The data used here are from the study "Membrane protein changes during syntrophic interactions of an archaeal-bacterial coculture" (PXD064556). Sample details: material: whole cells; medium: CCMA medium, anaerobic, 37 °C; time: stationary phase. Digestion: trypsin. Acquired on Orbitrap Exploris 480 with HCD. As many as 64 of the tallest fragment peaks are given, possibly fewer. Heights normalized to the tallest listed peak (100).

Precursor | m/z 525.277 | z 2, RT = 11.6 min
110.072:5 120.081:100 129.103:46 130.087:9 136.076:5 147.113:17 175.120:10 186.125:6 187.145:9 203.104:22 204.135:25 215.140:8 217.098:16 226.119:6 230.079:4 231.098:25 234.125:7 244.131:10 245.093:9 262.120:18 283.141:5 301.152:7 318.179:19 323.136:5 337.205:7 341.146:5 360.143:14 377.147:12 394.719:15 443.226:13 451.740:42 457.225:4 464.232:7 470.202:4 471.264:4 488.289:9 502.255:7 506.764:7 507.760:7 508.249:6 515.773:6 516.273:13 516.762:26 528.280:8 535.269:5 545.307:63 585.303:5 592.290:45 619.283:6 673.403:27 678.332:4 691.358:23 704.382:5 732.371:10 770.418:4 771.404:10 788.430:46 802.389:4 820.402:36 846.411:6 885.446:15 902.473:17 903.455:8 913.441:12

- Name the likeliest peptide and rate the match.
  - FNDKGGINGK - very strong

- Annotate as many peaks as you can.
  120.081 [Imm-F], 545.307 [y6], 788.430 [y8], 129.103 [y1-H2O], 451.740 [y9²⁺], 673.403 [y7], 516.762 [p-NH3²⁺], 204.135 [y2], 318.179 [y3], 262.120 [b2], 902.473 [y9], 147.113 [y1], 885.446 [y9-NH3], 394.719 [y8²⁺], 443.226 [y9-NH3²⁺], 516.273 [p-H2O²⁺], 377.147 [b3], 771.404 [y8-NH3], 244.131 [int. DK], 732.371 [b7], 245.093 [b2-NH3], 488.289 [y5], 130.087 [y1-NH3], 528.280 [y6-NH3], 301.152 [y3-NH3], 337.205 [y7²⁺], 234.125 [a2], 619.283 [b6], 186.125 [y2-H2O], 846.411 [b8], 770.418 [y8-H2O], 230.079 [int. ND]

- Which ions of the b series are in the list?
  b2, b3, b6, b7 and b8.

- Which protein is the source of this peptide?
  High-affinity branched chain amino acid ABC transporter, periplasmic branched chain amino acid-binding protein (DVU_0547, Q72EN0, Nitratidesulfovibrio vulgaris), residues 58 to 67.

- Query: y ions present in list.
  y1, y2, y3, y5, y6, y7, y8 and y9.